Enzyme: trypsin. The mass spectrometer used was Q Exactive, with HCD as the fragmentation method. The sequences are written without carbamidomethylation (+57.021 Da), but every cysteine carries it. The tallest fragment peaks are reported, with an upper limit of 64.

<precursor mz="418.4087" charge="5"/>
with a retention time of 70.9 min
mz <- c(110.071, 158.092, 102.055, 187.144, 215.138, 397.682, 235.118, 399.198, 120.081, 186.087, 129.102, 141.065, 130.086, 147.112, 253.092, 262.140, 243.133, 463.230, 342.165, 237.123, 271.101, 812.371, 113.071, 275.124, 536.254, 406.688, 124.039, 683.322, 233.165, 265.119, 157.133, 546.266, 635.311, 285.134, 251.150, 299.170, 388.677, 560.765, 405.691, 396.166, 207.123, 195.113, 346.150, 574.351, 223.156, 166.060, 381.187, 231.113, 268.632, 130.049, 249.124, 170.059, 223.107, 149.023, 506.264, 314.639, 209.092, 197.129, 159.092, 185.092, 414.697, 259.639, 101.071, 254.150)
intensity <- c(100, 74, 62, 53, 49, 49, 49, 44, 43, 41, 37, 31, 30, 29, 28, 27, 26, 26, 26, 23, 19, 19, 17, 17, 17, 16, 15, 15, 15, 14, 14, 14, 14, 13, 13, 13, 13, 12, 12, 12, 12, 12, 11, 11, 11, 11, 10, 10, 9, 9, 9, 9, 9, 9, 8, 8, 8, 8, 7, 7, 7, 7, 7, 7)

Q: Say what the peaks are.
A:
y1 147.112
y2 262.140
y3 399.198
y4 536.254
y4++ 268.632
y5 683.322
y5++ 342.165
y6 812.371
y6++ 406.688
y7++ 463.230
b2 186.087
b3 299.170
y1-H2O 129.102
y1-NH3 130.086
y3-H2O 381.187
y6-H2O++ 397.682
a2 158.092
internal TL-CO 187.144
internal TL-H2O 197.129
internal PH-CO 207.123
internal TL 215.138
internal HI-CO 223.156
internal PH 235.118
internal LE 243.133
internal HI 251.150
internal HD 253.092
internal HH 275.124
internal FH 285.134
internal PHISAE 635.311
imm E 102.055
imm H 110.071
imm F 120.081

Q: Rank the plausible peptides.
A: NALEPHISAETLEFHHDK
Confidence: almost certain

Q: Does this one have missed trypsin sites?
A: It has none.

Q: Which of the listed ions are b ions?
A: b2 and b3.